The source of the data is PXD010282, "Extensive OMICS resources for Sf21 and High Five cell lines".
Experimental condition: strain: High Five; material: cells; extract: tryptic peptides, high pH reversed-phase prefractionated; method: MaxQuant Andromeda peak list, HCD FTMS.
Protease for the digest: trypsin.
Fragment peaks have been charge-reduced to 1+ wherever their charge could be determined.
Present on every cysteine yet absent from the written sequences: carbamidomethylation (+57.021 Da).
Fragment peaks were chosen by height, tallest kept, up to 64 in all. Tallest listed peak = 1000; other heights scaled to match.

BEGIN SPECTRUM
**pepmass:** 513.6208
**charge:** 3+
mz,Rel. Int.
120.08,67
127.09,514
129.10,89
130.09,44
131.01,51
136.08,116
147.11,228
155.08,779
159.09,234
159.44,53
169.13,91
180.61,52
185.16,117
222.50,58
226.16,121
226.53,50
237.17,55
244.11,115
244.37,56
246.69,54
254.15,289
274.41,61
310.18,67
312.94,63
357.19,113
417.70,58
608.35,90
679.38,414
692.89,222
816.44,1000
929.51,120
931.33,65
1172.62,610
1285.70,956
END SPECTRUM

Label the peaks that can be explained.
127.09 a2
129.10 y1-18
130.09 y1-17
136.08 imm(Y)
147.11 y1
155.08 b2
159.09 imm(W)
226.16 a3
244.11 internal GW
254.15 b3
310.18 y2
357.19 internal LGW
608.35 y5
679.38 y6
692.89 y12(2+)
816.44 y7
929.51 y8
1172.62 y10
1285.70 y11

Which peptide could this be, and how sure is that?
GPVLGWLHAINAYK - almost certain, 99%

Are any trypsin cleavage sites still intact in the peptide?
No, none.

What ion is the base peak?
Identity of m/z 816.44: y7 - the last 7 residues (HAINAYK), charge 1+.

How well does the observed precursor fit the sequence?
The mass error is 0.0 ppm, as the calculated m/z is 513.6208.

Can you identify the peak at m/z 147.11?
m/z 147.11 corresponds to y1, i.e. the last residue (K), charge 1+.